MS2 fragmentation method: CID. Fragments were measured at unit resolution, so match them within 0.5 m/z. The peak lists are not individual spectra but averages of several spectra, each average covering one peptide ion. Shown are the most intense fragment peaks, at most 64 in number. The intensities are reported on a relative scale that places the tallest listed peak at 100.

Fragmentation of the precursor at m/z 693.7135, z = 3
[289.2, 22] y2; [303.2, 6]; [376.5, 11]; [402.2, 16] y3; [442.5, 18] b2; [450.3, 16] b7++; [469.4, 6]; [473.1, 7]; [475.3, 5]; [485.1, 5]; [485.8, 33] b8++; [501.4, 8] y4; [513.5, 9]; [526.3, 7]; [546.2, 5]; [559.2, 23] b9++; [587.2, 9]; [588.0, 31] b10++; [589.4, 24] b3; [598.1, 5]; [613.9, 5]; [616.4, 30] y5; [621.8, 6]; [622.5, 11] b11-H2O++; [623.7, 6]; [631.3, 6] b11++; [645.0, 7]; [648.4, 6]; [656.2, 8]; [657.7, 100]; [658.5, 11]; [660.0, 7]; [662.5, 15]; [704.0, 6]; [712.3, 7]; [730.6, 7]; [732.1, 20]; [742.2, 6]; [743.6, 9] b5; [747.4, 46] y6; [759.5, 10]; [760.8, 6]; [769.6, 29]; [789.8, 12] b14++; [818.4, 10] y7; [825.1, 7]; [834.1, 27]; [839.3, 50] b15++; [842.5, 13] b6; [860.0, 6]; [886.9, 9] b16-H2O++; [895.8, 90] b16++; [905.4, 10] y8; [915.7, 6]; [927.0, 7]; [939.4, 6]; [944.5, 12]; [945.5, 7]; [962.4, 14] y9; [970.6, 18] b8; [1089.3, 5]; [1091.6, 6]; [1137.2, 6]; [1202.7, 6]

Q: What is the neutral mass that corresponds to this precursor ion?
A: Evaluating 3 × (m/z − 1.00728) gives 2078.119 Da.

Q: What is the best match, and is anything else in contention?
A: (tmt)-LVFPGVGAFGSAMDVLNR
Confidence: very strong

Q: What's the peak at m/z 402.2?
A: That's y3 at m/z 402.2, in other words the last 3 residues (LNR), charge 1+.